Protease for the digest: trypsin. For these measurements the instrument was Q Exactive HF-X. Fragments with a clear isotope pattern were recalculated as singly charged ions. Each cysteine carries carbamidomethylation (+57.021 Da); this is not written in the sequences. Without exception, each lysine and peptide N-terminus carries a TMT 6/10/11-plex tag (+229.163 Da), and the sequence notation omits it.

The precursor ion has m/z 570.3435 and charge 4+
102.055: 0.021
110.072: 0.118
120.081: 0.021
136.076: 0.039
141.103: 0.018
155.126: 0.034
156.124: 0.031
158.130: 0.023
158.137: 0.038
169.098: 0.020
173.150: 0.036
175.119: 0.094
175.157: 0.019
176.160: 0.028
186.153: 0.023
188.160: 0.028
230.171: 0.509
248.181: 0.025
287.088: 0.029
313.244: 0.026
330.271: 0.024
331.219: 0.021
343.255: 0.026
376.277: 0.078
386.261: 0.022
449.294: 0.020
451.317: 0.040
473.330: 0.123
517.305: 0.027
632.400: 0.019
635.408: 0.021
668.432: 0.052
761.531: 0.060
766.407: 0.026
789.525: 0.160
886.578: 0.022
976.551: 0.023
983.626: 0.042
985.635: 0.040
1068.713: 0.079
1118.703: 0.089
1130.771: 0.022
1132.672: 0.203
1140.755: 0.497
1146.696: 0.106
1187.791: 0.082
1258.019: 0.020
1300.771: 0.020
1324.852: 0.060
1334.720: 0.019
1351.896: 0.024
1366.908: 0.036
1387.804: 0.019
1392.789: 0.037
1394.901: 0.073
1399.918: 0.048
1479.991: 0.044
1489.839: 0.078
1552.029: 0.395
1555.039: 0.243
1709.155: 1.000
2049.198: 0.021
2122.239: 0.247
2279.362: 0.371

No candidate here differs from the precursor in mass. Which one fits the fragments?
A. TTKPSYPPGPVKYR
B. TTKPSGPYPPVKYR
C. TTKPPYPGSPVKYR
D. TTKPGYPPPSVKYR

Candidate C.

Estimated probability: 0.99
Annotated peaks:
| m/z | ion |
|---|---|
| 136.076 | immonium Y |
| 175.119 | y1 |
| 230.171 | tag ion |
| 331.219 | b1 |
| 386.261 | b3-H2O++ |
| 761.531 | a3 |
| 789.525 | b3 |
| 886.578 | b4 |
| 983.626 | b5 |
| 1118.703 | a6 |
| 1132.672 | y8 |
| 1146.696 | b6 |
| 1300.771 | b8 |
| 1387.804 | b9 |
| 1392.789 | y10 |
| 1489.839 | y11 |